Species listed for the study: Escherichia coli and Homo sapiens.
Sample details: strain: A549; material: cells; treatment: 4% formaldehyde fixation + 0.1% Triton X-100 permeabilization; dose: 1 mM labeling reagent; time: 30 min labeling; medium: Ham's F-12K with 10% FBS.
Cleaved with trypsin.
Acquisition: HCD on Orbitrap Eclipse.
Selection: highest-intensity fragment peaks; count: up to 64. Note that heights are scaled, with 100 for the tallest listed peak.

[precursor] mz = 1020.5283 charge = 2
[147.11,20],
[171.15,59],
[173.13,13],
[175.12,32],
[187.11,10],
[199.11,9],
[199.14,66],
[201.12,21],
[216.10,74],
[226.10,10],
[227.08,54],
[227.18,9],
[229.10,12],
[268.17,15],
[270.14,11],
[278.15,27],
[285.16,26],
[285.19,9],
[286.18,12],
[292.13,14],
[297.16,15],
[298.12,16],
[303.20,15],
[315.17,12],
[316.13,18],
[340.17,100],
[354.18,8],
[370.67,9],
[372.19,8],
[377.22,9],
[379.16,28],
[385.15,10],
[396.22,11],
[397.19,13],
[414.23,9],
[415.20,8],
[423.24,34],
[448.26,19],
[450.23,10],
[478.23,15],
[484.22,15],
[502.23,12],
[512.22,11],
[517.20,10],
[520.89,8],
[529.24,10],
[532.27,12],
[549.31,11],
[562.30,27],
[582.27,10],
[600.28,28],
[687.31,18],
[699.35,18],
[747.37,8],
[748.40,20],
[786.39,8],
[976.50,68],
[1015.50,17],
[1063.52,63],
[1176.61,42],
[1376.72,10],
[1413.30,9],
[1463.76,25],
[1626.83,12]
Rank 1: VVSQYSSLLSPMSVNAVMK (99%)
Elemental formula: C89H150N22O28S2; Matched intensity: 52%; Bond coverage: 14 of 18; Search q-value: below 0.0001; Protein: T-complex protein 1 subunit delta (CCT4, P50991); Stretches of unproven order: S7-L8, P11-M12, S13-V14
Annotation: y1 147.11, a2 171.15, b2 199.14, b3-H2O 268.17, y2 278.15, internal VNA 285.16, b3 286.18, internal VSQ-H2O 297.16, internal SPM-H2O 298.12, internal VSQ 315.17, internal SPM 316.13, internal SVNA 372.19, y3 377.22, internal SQY 379.16, b4-H2O 396.22, b4 414.23, internal PMSV 415.20, y4 448.26, internal VSQY 478.23, internal PMSVN 529.24, y5 562.30, internal PMSVNA 600.28, y7 748.40, y9 976.50, y10 1063.52, y11 1176.61, y13 1376.72, y14 1463.76, y15 1626.83